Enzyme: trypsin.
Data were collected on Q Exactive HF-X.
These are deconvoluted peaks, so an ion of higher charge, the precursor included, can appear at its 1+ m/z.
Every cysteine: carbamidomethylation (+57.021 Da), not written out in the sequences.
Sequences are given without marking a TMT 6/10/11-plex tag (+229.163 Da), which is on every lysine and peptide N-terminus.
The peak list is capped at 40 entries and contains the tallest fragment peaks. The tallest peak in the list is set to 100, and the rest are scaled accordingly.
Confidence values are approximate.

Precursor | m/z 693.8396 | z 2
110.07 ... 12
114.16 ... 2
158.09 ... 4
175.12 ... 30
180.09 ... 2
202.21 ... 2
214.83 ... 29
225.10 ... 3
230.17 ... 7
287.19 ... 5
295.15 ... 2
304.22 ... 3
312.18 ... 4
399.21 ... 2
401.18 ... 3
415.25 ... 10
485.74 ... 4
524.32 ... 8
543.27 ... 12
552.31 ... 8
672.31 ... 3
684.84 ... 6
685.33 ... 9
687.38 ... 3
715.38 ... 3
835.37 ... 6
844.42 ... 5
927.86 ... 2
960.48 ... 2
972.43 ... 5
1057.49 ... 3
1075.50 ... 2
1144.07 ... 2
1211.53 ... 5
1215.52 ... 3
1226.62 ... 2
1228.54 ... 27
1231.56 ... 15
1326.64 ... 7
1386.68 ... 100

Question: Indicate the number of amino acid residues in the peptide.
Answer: Length: 10 residues.

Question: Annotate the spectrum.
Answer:
* 175.12 = y1
* 312.18 = y2
* 399.21 = y3
* 543.27 = y5
* 672.31 = y6
* 835.37 = y7
* 972.43 = y8
* 287.19 = b1
* 415.25 = b2
* 552.31 = b3
* 715.38 = b4
* 844.42 = b5
* 1075.50 = b8
* 158.09 = y1-NH3
* 295.15 = y2-NH3
* 485.74 = b7-H2O(2+)
* 1057.49 = b8-H2O
* 524.32 = a3
* 687.38 = a4
* 684.84 = precursor-H2O(2+)
* 685.33 = precursor-NH3(2+)
* 1386.68 = precursor
* 110.07 = imm. H
* 230.17 = whole tag

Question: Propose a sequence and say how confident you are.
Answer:
#1 GQHYEGSSHR: near certain, 99%

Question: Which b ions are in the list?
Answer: b1, b2, b3, b4, b5 and b8.

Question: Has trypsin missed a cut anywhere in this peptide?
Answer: None present.